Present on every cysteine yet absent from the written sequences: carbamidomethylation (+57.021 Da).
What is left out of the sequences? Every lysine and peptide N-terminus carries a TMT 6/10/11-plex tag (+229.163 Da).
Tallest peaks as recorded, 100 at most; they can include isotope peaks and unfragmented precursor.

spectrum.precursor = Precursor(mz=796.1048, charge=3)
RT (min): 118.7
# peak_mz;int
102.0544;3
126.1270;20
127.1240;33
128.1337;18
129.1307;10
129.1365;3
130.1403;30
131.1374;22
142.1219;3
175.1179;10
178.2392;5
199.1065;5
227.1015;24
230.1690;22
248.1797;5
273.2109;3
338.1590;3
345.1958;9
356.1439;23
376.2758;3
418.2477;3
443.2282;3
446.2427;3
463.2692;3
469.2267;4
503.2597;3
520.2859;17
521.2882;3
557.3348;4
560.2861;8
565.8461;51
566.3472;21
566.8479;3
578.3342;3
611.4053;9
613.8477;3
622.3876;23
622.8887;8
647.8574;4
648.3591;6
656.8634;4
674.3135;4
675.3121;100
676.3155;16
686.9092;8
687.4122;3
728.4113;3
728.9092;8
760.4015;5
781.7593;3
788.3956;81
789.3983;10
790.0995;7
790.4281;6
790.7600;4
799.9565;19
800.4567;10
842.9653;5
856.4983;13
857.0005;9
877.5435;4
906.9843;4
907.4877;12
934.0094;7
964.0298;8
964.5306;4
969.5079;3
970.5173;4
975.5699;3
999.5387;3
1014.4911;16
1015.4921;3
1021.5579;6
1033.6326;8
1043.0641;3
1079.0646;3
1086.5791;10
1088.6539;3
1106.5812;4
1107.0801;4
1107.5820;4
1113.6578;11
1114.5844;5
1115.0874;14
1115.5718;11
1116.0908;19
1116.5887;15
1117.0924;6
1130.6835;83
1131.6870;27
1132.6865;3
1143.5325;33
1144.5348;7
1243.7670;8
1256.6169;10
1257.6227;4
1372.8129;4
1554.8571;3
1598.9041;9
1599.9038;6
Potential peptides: {"DTNDLPEELPGVKPFTR": "near certain"}
Modified residues: only the fixed ones
Elemental formula: C101[13C]8H174N24[15N]2O33
Calculated monoisotopic mass: 2385.2946 Da
Precursor error: -0.8 ppm
Bond coverage: 12 of 16
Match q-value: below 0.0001
Organism: Felis catus
Order not fixed by the main ion series: P6-E7, G11-V12, P14-T16
Marked peaks: 675.3121 [b4] | 1130.6835 [y8] | 788.3956 [b5] | 565.8461 [y8^2] | 127.1240 [reporter ion] | 1143.5325 [b8] | 130.1403 [reporter ion] | 1131.6870 [y8 iso1] | 227.1015 [int(PE)] | 622.3876 [y9^2] | 356.1439 [int(PEE)] | 131.1374 [reporter ion] | 230.1690 [cleaved tag] | 566.3472 [y8^2 iso1] | 126.1270 [reporter ion] | 799.9565 [y12^2] | 128.1337 [reporter ion] | 520.2859 [y4] | 1014.4911 [b7] | 676.3155 [b4 iso1] | 856.4983 [y13^2] | 1113.6578 [y8-NH3] | 800.4567 [y12^2 iso1] | 789.3983 [b5 iso1] | 175.1179 [y1] | 1256.6169 [b9] | 129.1307 [reporter ion] | 345.1958 [b1] | 611.4053 [int(PGVK)] | 1598.9041 [y12] | 857.0005 [y13^2 iso1] | 686.9092 [y10^2] | 622.8887 [y9^2 iso1] | 560.2861 [b3] | 1243.7670 [y9] | 1033.6326 [y7] | 790.0995 [p-H2O^3] | 1144.5348 [b8 iso1] | 934.0094 [b13^2] | 790.4281 [p-H2O^3 iso1] | 1021.5579 [y16^2] | 1599.9038 [y12 iso1] | 199.1065 [int(PE-CO)] | 760.4015 [a5] | 1372.8129 [y10] | 469.2267 [int(LPEE)] | 790.7600 [p-H2O^3 iso2] | 877.5435 [y5] | 557.3348 [y8-NH3^2] | 1257.6227 [b9 iso1] | 687.4122 [y10^2 iso1] | 1132.6865 [y8 iso2] | 1015.4921 [b7 iso1] | 418.2477 [a2] | 521.2882 [y4 iso1] | 566.8479 [y8^2 iso2] | 102.0544 [E immonium] | 446.2427 [b2] | 503.2597 [y4-NH3] | 129.1365 [reporter ion]

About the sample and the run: The sample comes from Felis catus. Recorded for this sample: material: kidney cortex. Protein digestion was performed with trypsin. Instrument | Orbitrap Fusion Lumos.